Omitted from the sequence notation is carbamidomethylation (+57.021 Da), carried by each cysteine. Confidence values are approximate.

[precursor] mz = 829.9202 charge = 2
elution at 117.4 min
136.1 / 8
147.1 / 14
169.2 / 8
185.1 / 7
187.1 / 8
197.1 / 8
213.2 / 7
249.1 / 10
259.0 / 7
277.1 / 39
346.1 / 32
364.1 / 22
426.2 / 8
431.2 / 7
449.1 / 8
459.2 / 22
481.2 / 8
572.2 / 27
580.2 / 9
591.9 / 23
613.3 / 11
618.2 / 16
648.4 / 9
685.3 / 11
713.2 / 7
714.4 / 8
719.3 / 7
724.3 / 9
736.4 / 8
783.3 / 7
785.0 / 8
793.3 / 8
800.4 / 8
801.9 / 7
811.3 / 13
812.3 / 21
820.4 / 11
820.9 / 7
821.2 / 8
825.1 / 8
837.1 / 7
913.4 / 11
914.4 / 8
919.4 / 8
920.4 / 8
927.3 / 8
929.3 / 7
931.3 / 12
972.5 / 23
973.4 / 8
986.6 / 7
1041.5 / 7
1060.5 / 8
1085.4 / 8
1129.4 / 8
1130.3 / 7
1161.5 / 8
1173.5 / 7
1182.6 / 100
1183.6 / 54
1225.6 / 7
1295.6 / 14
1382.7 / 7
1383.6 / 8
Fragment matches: y1+ +K 147.1 | y5+ 572.2 | y6+ +L 685.3 | y7+ +D 800.4 | y9+ +GD 972.5 | y10+ +L 1085.4 | y11+ +P 1182.6 | y11++ 591.9 | y12+ +L 1295.6 | y12++ 648.4 | y13+ +S 1382.7 | b2+ +M(+15.99)E 277.1 | b3+ +S 364.1 | y7-NH3+ 783.3 | b2-H2O+ 259.0 | b3-H2O+ 346.1 | b4-H2O+ 459.2 | a2+ 249.1 | a4+ 449.1 | precursor-H2O++ 820.9 | y9+ iso1 973.4 | y11+ iso1 1183.6
Interpretation: M(+15.99)ESLPLGDDLPSLQK (prob. 0.99)
PTMs: oxidation on M1; Chemical formula: C71H119N17O26S; Monoisotopic mass: 1657.8233 Da; Error: +1.5 ppm; Share of listed intensity explained: 56%; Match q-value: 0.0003; Protein: Utrophin (Utrn, E9Q6R7); Protein positions: 444-458; Observed mass: 1657.826 Da; Order taken from the database: M1-E2, G7-D8, P11-Q14

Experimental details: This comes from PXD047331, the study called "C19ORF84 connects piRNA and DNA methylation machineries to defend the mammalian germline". Sampled organism(s): Mus musculus. The study examines how the piRNA pathway directs DNA methylation of young transposons in the male mouse germline, identifying C19ORF84 as a partner of SPOCD1 that links it to the de novo methylation machinery. Immunoprecipitation-mass spectrometry of tagged germline proteins was used to define interactors; this run is an HA-tagged DNMT3L pull-down. Enzyme: trypsin. Setup: Orbitrap Fusion Lumos, HCD. Fragment masses are of low resolution, good to about 0.5 m/z.